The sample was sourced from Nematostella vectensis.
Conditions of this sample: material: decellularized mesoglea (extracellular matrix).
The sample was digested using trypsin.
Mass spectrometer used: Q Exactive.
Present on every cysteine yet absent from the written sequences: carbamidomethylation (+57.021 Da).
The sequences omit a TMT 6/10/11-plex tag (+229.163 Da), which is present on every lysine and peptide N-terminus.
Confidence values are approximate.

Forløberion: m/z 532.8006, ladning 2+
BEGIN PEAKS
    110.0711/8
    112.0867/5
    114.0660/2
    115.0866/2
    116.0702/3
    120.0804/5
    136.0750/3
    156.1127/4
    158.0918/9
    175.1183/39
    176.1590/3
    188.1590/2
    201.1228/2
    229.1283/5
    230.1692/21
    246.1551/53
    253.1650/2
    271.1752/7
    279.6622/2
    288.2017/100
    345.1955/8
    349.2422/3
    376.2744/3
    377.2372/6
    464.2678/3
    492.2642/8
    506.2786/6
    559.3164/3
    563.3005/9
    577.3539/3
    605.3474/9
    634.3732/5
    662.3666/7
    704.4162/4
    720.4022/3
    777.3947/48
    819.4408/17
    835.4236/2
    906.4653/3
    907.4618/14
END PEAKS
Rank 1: FEGVDIR - confident, 98%
Precursor error: +0.1 ppm
Explained intensity: 61%
Cleavages seen: 6 of 6
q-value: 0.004
Protein: Small ribosomal subunit protein uS9 (NEMVEDRAFT_v1g245162, A7SGN4)
Species: Nematostella vectensis
Observed mass: 1063.587 Da
Identified fragments: 175.12 [y1+] | 288.20 [y2+] | 559.32 [y5+] | 377.24 [b1+] | 506.28 [b2+] | 563.30 [b3+] | 662.37 [b4+] | 777.39 [b5+] | 158.09 [y1-NH3+] | 271.18 [y2-NH3+] | 349.24 [a1+] | 634.37 [a4+] | 112.09 [immonium R-NH3] | 120.08 [immonium F] | 230.17 [cleaved tag]